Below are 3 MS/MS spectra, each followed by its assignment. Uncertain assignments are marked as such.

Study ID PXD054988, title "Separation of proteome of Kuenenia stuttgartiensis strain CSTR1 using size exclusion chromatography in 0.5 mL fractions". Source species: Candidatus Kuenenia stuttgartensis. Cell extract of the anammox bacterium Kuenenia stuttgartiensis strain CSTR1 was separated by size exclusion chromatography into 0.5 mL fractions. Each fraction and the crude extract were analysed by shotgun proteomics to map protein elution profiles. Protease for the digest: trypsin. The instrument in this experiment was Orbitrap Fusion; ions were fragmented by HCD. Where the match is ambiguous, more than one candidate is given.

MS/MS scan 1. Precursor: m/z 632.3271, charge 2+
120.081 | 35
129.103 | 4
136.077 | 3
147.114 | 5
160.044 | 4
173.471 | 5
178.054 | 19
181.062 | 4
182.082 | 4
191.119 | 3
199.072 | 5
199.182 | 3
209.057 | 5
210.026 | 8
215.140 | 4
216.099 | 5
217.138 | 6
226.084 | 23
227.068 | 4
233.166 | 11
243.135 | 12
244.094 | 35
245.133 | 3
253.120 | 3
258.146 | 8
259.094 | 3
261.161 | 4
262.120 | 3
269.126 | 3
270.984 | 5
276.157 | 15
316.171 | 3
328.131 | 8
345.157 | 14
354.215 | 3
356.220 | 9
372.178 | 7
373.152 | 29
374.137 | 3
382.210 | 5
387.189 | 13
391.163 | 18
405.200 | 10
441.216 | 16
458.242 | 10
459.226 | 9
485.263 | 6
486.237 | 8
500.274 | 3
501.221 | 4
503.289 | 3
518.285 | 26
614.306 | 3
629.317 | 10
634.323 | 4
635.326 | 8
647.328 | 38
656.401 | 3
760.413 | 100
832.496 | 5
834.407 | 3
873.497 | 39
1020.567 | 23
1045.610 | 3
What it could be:
#1 ENFIIELEEK (prob. 0.99)
Monoisotopic mass: 1262.6394 Da
Intensity explained: 74%
Backbone bonds with an ion: 8 of 9
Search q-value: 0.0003
Matched peaks: Imm-F 120.081 | y(1)-H2O 129.103 | y(1) 147.114 | internal IE-CO 215.140 | a(2) 216.099 | b(2)-H2O 226.084 | b(2)-NH3 227.068 | internal FI-CO 233.166 | internal IE 243.135 | b(2) 244.094 | y(2)-H2O 258.146 | internal EE 259.094 | internal FI 261.161 | internal NF 262.120 | y(2) 276.157 | internal IIE 356.220 | internal ELE 372.178 | b(3)-H2O 373.152 | b(3)-NH3 374.137 | y(3)-H2O 387.189 | b(3) 391.163 | y(3) 405.200 | internal IELE 485.263 | b(4)-H2O 486.237 | y(4)-H2O 500.274 | internal ELEE 501.221 | internal FIIE 503.289 | y(4) 518.285 | y(5)-H2O 629.317 | y(5) 647.328 | y(6) 760.413 | y(7) 873.497 | y(8) 1020.567

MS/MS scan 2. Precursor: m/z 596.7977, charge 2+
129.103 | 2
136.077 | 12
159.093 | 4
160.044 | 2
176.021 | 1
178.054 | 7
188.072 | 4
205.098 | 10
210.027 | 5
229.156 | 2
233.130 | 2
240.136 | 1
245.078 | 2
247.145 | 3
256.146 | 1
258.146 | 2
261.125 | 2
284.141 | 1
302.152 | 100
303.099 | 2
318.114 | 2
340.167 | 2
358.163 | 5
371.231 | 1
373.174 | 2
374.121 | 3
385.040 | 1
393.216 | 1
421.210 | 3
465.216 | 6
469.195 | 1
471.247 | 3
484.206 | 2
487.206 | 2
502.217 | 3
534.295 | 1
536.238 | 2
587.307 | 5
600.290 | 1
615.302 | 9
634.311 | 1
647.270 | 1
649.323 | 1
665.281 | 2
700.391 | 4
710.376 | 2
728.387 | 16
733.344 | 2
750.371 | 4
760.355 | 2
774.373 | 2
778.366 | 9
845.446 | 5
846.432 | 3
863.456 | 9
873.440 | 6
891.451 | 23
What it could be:
#1 KEDEILYPW (prob. 0.99)
Monoisotopic mass: 1191.5812 Da
Intensity explained: 75%
Backbone bonds with an ion: 7 of 8
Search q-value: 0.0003
Matched peaks: Imm-Y 136.077 | Imm-W 159.093 | y(1) 205.098 | internal YP-CO 233.130 | b(2)-H2O 240.136 | internal ED 245.078 | b(2) 258.146 | internal YP 261.125 | y(2)-H2O 284.141 | y(2) 302.152 | internal DEI 358.163 | b(3) 373.174 | internal EDE 374.121 | y(3) 465.216 | internal DEIL 471.247 | b(4)-H2O 484.206 | internal EDEI 487.206 | b(4) 502.217 | a(5) 587.307 | b(5) 615.302 | a(6) 700.391 | b(6)-H2O 710.376 | b(6) 728.387 | a(7) 863.456 | b(7)-H2O 873.440 | b(7) 891.451

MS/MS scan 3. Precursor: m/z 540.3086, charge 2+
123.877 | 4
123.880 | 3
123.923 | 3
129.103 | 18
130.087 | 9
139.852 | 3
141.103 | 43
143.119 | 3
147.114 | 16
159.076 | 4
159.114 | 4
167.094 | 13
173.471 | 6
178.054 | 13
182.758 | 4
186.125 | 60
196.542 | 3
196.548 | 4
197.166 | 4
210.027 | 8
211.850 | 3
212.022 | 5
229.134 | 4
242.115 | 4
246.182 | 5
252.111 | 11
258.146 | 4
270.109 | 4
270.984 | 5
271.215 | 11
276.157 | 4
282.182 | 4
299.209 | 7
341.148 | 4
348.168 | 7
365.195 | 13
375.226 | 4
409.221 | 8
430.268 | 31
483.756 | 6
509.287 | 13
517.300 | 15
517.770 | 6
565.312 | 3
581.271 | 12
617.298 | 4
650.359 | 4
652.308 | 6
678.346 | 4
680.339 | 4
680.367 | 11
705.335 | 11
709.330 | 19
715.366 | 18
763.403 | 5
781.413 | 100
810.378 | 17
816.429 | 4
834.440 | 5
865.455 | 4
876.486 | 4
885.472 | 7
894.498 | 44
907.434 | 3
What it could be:
#1 [+57.0215]-KITYSPSVK (prob. 0.75)
#2 K[+57.0215]ITYSPSVK (prob. 0.15)
The site of the modification is ambiguous.
Matched peaks under the best match: y(1)-H2O 129.103 | y(1)-NH3 130.087 | y(1) 147.114 | b(1) 186.125 | y(2) 246.182 | a(2) 271.215 | b(2)-NH3 282.182 | b(2) 299.209 | y(4) 430.268 | y(5) 517.300 | b(5) 650.359 | y(6) 680.367 | y(7)-H2O 763.403 | y(7) 781.413 | b(7)-H2O 816.429 | b(7) 834.440 | y(8)-H2O 876.486 | y(8) 894.498